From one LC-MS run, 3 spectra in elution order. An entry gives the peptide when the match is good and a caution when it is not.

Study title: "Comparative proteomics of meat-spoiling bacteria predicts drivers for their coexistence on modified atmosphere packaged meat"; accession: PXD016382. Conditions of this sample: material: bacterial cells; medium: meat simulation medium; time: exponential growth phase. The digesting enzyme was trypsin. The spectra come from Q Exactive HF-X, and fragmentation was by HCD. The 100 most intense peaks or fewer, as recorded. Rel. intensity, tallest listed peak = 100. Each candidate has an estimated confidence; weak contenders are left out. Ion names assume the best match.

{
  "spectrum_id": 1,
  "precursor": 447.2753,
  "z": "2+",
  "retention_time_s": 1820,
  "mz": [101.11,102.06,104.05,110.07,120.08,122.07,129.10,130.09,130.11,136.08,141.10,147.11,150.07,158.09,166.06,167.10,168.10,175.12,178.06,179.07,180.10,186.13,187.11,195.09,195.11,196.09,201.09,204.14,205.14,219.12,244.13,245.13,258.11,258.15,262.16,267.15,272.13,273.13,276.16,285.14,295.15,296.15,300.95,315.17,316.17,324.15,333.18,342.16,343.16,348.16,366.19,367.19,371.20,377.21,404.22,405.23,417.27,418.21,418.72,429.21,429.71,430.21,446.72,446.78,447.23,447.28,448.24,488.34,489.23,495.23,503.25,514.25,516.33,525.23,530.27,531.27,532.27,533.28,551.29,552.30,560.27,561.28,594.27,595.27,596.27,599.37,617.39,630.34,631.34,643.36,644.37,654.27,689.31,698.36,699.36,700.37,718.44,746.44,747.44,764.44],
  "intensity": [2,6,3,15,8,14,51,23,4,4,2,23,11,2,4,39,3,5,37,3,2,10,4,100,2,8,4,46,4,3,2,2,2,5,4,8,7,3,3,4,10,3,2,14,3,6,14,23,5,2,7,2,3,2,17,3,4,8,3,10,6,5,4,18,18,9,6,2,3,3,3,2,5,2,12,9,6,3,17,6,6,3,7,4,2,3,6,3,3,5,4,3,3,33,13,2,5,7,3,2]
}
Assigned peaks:
| m/z | ion |
|---|---|
| 129.10 | y1-H2O+ |
| 147.11 | y1+ |
| 130.09 | y1-NH3+ |
| 120.08 | imm(F) |
| 746.44 | b6+ |
| 102.06 | imm(E) |
| 617.39 | b5+ |
| 516.33 | b4+ |
| 718.44 | a6+ |
| 258.15 | y2-H2O+ |
| 130.11 | y1-H2O+ iso1 |
| 417.27 | b3+ |
| 599.37 | b5-H2O+ |
| 276.16 | y2+ |
| 747.44 | b6+ iso1 |
| 101.11 | imm(K) |
| 488.34 | a4+ |
| 377.21 | y3+ |
Rank 1: RFIVTEK selected as M+1 - low, 55%; another sequence or form - low, 45%

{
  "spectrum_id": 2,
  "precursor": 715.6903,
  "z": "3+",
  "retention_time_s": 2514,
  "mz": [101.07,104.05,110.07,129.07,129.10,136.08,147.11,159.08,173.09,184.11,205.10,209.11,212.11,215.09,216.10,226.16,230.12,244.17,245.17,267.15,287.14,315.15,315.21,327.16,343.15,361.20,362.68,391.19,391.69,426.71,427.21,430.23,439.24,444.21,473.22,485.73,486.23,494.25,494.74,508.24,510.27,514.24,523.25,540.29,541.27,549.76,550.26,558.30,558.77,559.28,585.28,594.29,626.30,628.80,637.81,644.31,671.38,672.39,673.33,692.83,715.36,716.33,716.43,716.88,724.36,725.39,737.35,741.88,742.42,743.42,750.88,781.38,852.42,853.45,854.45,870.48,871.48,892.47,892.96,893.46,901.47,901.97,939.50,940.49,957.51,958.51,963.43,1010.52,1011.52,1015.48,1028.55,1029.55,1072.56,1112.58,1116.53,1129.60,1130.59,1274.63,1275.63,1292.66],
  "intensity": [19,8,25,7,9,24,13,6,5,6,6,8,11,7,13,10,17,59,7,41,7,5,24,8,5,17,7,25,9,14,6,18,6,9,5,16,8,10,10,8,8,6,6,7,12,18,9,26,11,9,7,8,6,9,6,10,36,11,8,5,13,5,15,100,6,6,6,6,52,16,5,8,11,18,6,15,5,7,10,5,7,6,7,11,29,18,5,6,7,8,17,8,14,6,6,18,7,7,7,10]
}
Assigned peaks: none
Rank 1: unknown

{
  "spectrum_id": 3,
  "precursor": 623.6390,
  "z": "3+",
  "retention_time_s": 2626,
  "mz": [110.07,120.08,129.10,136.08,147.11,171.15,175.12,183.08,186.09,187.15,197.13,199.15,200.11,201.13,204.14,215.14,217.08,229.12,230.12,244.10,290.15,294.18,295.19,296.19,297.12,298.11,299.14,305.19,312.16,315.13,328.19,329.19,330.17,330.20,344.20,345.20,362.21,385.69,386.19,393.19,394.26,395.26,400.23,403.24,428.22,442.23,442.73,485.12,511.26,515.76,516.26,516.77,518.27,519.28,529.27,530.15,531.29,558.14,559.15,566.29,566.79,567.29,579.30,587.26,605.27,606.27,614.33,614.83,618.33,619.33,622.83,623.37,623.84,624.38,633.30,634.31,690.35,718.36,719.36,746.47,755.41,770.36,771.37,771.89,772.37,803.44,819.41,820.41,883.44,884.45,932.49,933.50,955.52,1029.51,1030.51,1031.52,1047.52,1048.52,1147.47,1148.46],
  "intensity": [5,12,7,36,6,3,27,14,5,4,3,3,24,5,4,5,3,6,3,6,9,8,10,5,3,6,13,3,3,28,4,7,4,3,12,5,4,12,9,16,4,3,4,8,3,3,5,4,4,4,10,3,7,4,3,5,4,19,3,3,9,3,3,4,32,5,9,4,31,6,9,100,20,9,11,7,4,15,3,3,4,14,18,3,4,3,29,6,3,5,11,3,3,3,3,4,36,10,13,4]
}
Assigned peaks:
| m/z | ion |
|---|---|
| 136.08 | imm(Y) |
| 299.14 | a2+ |
| 129.10 | y1-H2O+ |
| 147.11 | y1+ |
| 110.07 | imm(H) |
| 201.13 | y4-NH3++ |
| 204.14 | y2+ |
| 755.41 | y7+ |
| 305.19 | y3+ |
| 955.52 | y9+ |
Rank 1: YYDNEDLSLHAEITGK selected as M+1 - low, 60%; another sequence or form - low, 40%